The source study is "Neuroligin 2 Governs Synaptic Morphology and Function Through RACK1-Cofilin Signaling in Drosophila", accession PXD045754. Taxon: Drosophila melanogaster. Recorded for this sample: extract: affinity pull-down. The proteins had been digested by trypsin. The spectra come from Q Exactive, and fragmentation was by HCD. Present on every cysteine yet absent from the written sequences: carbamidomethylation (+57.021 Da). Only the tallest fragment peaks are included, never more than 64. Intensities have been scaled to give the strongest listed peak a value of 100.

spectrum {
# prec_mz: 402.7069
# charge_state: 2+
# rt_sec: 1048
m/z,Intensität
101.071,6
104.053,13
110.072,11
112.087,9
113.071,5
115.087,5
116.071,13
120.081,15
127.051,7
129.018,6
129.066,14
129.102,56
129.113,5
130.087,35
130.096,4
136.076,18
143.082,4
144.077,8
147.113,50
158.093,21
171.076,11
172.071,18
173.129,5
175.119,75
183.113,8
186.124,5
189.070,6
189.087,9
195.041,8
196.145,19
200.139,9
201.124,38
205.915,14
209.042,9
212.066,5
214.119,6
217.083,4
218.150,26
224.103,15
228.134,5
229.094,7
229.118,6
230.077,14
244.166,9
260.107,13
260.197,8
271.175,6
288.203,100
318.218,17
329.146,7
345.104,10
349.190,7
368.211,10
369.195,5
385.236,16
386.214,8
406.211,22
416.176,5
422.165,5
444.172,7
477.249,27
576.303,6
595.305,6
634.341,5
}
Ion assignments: [(147.113, "y1"), (218.150, "y2"), (349.190, "y3"), (406.211, "y4"), (477.249, "y5"), (172.071, "b2"), (229.094, "b3"), (129.102, "y1-18"), (130.087, "y1-17"), (200.139, "y2-18"), (201.124, "y2-17"), (212.066, "b3-17"), (144.077, "a2"), (214.119, "int. GGV"), (228.134, "int. GVA"), (260.107, "int. AGM"), (104.053, "immonium M")]
Top hit: NGGVAGMAK, secure, 99%
Mods: none; Precursor mass error: +4.1 ppm; Source protein: Phosphoserine aminotransferase (Psat, Q9VAN0)